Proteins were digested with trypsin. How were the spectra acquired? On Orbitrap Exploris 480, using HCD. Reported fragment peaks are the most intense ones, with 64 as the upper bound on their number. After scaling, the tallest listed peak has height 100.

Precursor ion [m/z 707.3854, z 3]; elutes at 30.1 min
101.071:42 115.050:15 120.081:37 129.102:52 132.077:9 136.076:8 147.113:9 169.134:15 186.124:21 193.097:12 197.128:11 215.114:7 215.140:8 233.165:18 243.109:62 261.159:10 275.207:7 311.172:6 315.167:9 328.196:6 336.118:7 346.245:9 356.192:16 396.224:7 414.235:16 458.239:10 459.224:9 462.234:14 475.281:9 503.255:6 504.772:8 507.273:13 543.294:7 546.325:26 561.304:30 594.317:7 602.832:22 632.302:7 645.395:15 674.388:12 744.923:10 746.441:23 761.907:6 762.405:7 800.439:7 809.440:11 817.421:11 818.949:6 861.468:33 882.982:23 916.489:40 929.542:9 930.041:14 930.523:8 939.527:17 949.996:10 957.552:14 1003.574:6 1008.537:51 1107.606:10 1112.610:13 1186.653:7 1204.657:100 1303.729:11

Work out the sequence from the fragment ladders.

The precursor ion (m/z 707.3854, charge 3+) has a neutral mass of 2119.134 Da.

The y ions, taken from the C-terminus, build up from water plus a proton (19.018):
y1 147.113: +128.095 = K
y2 275.207: +128.094 = K
y3 346.245: +71.038 = A
y5 546.325: +200.080 = a gap (could be A + E, or C + P, in either order)
y6 645.395: +99.070 = V
y7 746.441: +101.046 = T
y8 861.468: +115.027 = D
y9 1008.537: +147.069 = F
y10 1107.606: +99.069 = V
y11 1204.657: +97.051 = P
y12 1303.729: +99.072 = V
From the last y ion to the whole peptide (MH+): 816.41 = a gap (residues unknown)

b-ion ladder, read starting at the N-terminus, from a single proton (1.007):
b 115.050: +114.043 = a gap consistent with N, or G + G
b 243.109: +128.059 = Q
b 356.192: +113.083 = L/I
b 632.302: +276.110 = a gap (could be E + F, in either order)
b 817.421: +185.119 = a gap (could be G + K, in either order)
b 916.489: +99.068 = V
b 1112.610: +196.121 = a gap (could be P + V, in either order)

Partial sequence: [gap 114.043]QL[gap 276.110][gap 185.119]VPVFDTV[gap 200.080]AKK. Leu and Ile weigh the same, so both are written L.

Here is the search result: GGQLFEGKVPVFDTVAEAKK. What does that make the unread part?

114.043 = GG (calculated 114.043)
276.110 = FE (calculated 276.111)
185.119 = GK (calculated 185.116)
200.080 = AE (calculated 200.080)
Calculated mass 2119.131 Da; observed 2119.134 Da.

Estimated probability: 99%
Fragment assignments:
m/z 101.071: Q immonium
m/z 115.050: b2
m/z 120.081: F immonium
m/z 129.102: y1-H2O
m/z 147.113: y1
m/z 169.134: int(VP-CO)
m/z 186.124: int(GK)
m/z 197.128: int(VP)
m/z 215.114: a3
m/z 233.165: int(LF-CO)
m/z 243.109: b3
m/z 261.159: int(LF)
m/z 275.207: y2
m/z 315.167: int(EGK)
m/z 328.196: a4
m/z 346.245: y3
m/z 356.192: b4
m/z 414.235: int(EGKV)
m/z 459.224: int(PVFD)
m/z 462.234: int(FEGK)
m/z 504.772: y9++
m/z 507.273: b10++
m/z 546.325: y5
m/z 594.317: y11-NH3++
m/z 602.832: y11++
m/z 632.302: b6
m/z 645.395: y6
m/z 744.923: y14++
m/z 746.441: y7
m/z 800.439: y15-H2O++
m/z 809.440: y15++
m/z 817.421: b8
m/z 861.468: y8
m/z 882.982: y16++
m/z 916.489: b9
m/z 930.523: y17-H2O++
m/z 939.527: y17++
m/z 1008.537: y9
m/z 1107.606: y10
m/z 1112.610: b11
m/z 1186.653: y11-H2O
m/z 1204.657: y11
m/z 1303.729: y12